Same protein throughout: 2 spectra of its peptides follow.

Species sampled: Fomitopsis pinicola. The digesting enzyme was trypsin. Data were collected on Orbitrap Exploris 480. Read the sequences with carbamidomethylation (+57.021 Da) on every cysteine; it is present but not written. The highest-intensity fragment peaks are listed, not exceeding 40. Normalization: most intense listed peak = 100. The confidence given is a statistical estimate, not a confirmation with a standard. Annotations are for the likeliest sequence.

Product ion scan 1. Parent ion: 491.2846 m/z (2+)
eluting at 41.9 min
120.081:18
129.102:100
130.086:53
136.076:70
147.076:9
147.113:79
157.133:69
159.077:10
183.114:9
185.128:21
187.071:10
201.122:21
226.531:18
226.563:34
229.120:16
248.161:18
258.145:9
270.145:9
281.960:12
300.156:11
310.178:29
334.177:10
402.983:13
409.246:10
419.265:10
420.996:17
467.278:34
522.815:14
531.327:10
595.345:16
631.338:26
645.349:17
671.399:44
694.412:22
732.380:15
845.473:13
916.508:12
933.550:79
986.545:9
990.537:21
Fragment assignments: 147.113: y1 +K; 248.161: y2 +T; 595.345: y5 +YAI; 694.412: y6 +V; 129.102: y1-H2O; 130.086: y1-NH3; 270.145: b3-H2O; 147.076: a2; 334.177: internal VYA; 136.076: immonium Y
Assignment: SSIVYAITK, probability 98%

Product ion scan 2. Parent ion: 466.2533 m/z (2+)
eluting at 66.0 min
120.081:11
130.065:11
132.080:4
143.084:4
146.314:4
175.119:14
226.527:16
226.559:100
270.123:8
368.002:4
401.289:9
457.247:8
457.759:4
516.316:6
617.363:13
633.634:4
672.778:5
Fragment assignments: 175.119: y1 +R; 401.289: y3 +LL; 516.316: y4 +D; 617.363: y5 +T; 457.247: p-H2O^2
Assignment: QWTDLLR, probability 99%

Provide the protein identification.
Mitochondrial presequence protease (FOMPIDRAFT_1028257, S8EFR6, Fomitopsis schrenkii).

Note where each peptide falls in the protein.
QWTDLLR (461-467), SSIVYAITK (939-947).

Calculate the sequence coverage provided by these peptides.
covered=16; length=1062 residues; coverage=2%